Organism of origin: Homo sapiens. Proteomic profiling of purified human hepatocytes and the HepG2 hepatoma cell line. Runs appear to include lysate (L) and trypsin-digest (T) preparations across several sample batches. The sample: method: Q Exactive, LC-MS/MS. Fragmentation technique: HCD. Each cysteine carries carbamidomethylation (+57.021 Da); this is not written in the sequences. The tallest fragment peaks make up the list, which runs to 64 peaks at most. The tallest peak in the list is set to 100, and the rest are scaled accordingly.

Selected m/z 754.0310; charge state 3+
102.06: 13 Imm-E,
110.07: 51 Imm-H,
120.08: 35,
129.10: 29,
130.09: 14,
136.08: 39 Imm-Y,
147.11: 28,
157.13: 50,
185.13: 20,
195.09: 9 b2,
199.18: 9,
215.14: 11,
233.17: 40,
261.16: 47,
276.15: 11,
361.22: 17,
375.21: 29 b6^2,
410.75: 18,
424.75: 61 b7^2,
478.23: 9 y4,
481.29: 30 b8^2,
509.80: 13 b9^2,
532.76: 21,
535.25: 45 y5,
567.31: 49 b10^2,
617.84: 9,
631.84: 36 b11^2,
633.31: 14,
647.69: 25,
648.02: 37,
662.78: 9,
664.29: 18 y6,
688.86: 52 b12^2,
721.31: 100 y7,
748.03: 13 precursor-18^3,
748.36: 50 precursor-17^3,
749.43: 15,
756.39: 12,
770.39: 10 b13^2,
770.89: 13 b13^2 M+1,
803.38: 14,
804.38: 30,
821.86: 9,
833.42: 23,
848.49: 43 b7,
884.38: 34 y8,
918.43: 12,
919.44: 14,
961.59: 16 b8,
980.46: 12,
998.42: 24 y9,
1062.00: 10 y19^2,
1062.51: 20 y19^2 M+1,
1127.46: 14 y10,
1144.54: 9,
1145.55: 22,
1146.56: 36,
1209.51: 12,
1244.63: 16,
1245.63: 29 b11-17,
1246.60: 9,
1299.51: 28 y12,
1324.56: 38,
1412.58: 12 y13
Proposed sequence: HGIRWVVIGDENYGEGSSRE - secure
PTMs: none
Molecular formula: C97H146N30O33
Monoisotopic mass: 2259.0669 Da
Precursor error: +1.9 ppm
Explained intensity: 54%
Cleavages seen: 13 of 19
From protein: Aconitate hydratase, mitochondrial (ACO2, Q99798)
Species: Homo sapiens
Neutral mass: 2259.071 Da